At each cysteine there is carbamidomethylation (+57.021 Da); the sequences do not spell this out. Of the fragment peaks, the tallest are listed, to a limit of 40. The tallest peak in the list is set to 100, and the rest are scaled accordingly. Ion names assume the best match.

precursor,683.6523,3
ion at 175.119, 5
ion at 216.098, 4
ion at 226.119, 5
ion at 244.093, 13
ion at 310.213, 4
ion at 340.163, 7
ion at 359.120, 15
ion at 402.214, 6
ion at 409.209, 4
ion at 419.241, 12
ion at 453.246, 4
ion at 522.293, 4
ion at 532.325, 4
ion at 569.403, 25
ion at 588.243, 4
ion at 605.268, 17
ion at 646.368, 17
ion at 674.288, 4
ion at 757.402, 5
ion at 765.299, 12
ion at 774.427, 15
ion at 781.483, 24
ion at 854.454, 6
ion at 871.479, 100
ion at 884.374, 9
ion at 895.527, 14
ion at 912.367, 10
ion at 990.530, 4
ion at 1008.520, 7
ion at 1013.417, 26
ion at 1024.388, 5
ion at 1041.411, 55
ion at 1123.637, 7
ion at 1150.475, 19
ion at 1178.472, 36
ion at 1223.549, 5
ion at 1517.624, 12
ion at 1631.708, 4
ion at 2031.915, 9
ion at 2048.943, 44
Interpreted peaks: 175.119 y1 +R; 419.241 y3 +PF; 532.325 y4 +I; 646.368 y5 +N; 774.427 y6 +Q; 871.479 y7 +P; 605.268 b5; 765.299 b6 +C; 912.367 b7 +F; 1041.411 b8 +E; 1178.472 b9 +H; 1517.624 b12 +PQN; 402.214 y3-NH3; 757.402 y6-NH3; 854.454 y7-NH3; 588.243 b5-NH3; 1024.388 b8-NH3; 884.374 a7; 1013.417 a8; 1150.475 a9; 2048.943 prec; 226.119 int. PQ; 340.163 int. PQN; 453.246 int. PQNI
Putative peptide: RGFEDCFEHPQNIPFR
How sure: very high
Modifications: only the fixed ones; Calculated mass: 2047.9323 Da; Intensity explained: 75%; Cleavages seen: 10 of 15; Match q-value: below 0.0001; Source protein: L-ascorbate 6-phosphate lactonase (ulaG, A0A0B7GSZ2); Residues the ladder does not order: R1-D5, P14-F15
Probable co-eluting peptide: NEDINPDPVLLK (2+, m/z 683.87): 244.093 b2; 359.120 b3; 569.403 y5; 781.483 y7; 895.527 y8; 1123.637 y10

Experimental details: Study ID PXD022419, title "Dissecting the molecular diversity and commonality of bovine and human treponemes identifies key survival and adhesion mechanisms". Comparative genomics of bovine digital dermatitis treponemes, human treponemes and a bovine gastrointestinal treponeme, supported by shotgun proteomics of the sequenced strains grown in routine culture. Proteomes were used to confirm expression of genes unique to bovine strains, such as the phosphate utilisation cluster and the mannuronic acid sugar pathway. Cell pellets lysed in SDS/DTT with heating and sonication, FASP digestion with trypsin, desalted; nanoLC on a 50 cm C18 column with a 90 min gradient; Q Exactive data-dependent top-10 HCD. Conditions of this sample: organism: Treponema phagedenis; material: cell pellet. Peptides were produced with trypsin as the protease. Run on Q Exactive.